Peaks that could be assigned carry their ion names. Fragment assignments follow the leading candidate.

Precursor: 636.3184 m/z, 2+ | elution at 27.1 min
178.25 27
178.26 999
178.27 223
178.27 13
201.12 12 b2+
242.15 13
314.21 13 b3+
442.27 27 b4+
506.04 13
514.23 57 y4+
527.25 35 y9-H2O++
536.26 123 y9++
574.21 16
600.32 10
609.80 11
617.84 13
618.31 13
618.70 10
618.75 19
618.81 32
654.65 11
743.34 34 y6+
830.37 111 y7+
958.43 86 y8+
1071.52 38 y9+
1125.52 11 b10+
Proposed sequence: TVIQSTQGM[Oxidation]YK
Confidence: 0.99
Modifications: oxidation on M9; Error: -0.4 ppm; Explained intensity: 28%; Bonds covered: 6 of 10; Protein's organism: Homo sapiens; Order not shown by the fragments: T1-V2, T6-Q7, G8-Y10

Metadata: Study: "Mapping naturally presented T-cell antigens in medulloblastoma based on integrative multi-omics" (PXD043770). This one is from Homo sapiens. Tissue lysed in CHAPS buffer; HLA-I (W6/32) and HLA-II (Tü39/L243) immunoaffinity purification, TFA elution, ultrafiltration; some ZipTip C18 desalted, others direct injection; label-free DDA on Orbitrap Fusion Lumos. Sample conditions: material: brain tumor tissue; clinical group: medulloblastoma; extract: HLA class I immunoprecipitation (W6/32). Digestion enzyme: none used. Spectra were recorded on Orbitrap Fusion Lumos using CID fragmentation.